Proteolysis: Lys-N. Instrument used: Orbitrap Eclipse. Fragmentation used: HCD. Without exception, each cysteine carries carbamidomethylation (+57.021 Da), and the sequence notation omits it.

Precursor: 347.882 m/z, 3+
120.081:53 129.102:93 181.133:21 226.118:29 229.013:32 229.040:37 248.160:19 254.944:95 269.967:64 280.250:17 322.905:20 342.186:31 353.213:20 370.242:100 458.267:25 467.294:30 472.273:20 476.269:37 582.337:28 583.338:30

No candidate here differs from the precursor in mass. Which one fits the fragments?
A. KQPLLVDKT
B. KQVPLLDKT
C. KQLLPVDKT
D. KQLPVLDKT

D
b and y ions with a match: 2 for A, 2 for B, 2 for C and 4 for D.

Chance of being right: 98%
Identified fragments:
120.081 → b2-18^2
248.160 → y2
353.213 → b3-17
370.242 → b3
458.267 → y4-18
467.294 → b4
476.269 → y4